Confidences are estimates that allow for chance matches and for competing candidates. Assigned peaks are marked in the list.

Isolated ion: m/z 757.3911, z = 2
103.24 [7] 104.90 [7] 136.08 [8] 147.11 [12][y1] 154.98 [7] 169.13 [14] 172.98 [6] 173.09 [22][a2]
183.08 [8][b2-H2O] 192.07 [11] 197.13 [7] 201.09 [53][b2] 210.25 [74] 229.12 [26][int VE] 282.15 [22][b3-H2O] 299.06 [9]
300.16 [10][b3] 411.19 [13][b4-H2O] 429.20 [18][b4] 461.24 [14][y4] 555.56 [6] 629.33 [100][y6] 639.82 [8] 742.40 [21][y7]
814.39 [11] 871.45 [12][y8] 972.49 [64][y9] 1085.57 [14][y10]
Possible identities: {"EAVEITEIPAANEK": "99%"}
Modifications: none | Error: +0.3 ppm | Share of listed intensity explained: 70% | Bonds covered: 9 of 13 | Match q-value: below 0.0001 | Taxon: Bacillus subtilis | Measured neutral mass: 1512.768 Da | Residues the ladder does not order: E1-A2, P9-A10, A11-E13

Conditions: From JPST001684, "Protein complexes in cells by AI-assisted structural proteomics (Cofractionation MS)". The sample derives from Bacillus subtilis subsp. subtilis str. 168. The digesting enzyme was trypsin. For these measurements the instrument was Q Exactive.